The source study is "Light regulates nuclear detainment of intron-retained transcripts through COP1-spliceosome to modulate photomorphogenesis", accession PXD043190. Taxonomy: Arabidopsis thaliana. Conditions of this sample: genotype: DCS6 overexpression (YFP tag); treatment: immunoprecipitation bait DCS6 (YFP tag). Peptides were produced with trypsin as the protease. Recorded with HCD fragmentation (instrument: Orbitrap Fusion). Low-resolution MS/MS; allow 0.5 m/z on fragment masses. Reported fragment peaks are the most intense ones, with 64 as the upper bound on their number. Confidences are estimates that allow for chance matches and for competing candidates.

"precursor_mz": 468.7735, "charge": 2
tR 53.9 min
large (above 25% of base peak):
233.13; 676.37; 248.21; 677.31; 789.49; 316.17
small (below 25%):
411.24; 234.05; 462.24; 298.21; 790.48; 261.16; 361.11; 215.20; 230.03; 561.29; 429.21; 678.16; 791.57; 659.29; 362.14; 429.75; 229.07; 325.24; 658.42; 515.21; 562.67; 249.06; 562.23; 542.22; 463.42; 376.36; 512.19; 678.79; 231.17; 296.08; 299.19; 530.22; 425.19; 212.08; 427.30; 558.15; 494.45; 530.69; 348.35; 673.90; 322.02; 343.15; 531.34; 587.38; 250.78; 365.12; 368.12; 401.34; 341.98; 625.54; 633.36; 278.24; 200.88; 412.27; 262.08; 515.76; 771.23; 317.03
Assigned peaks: y2-H2O (230.03), a2 (233.13), y2 (248.21), b2 (261.16), y3 (361.11), y4 (462.24), y4 isotope (463.42), y5 (561.29), y5 isotope (562.23), y6-H2O (658.42), y6 (676.37), y6 isotope (677.31), y7 (789.49)
Suggested sequence: FLDVTLTK
Confidence in the match: 99%
Modifications: none; Elemental formula: C44H73N9O13; Precursor mass error: -0.4 ppm; Cleavages seen: 6 of 7; Residues whose order the peaks leave open: T7-K8